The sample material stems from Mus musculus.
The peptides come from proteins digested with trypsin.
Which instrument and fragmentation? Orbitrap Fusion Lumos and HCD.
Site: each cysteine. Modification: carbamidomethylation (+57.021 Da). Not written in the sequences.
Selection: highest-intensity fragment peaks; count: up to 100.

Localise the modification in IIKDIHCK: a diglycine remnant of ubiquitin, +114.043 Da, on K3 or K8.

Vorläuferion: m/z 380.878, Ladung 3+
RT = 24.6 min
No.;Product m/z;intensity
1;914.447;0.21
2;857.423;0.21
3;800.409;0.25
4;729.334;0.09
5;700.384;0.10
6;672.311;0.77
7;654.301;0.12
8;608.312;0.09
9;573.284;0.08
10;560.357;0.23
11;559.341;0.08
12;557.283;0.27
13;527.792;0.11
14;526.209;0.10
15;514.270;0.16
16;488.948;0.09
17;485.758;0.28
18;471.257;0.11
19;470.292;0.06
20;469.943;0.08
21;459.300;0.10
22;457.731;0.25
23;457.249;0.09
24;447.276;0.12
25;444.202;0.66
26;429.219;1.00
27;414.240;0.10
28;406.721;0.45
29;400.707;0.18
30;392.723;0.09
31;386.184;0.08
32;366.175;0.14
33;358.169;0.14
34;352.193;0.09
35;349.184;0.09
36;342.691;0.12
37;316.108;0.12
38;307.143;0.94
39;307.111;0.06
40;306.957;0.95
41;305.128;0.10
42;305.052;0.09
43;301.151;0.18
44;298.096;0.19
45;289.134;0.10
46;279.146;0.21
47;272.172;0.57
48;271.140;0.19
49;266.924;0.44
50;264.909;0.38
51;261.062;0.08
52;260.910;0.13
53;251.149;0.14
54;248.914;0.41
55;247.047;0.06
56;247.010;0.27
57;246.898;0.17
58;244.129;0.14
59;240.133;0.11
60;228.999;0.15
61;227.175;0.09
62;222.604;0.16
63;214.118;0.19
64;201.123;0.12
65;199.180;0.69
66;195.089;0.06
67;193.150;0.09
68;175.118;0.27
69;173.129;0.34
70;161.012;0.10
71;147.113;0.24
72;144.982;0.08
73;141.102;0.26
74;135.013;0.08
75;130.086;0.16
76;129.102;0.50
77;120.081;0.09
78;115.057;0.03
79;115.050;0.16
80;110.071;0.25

Placement on K3 fits y2 at 307.143, y3 at 444.202 and y5 at 672.311; placement on K8 does not. The modified residue is K3: IIK[GG]DIHCK.

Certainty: confident, 99%
Labelled peaks: 147.113 is y1; 307.143 is y2; 444.202 is y3; 222.604 is y3²⁺; 557.283 is y4; 279.146 is y4²⁺; 672.311 is y5; 914.447 is y6; 457.731 is y6²⁺; 514.270 is y7²⁺; 227.175 is b2; 129.102 is y1-H2O; 130.086 is y1-NH3; 289.134 is y2-H2O; 654.301 is y5-H2O; 199.180 is a2; 366.175 is DIH internal; 471.257 is IK[GG]D internal; 526.209 is DIHC internal; 608.312 is K[GG]DIH internal; 110.071 is H immonium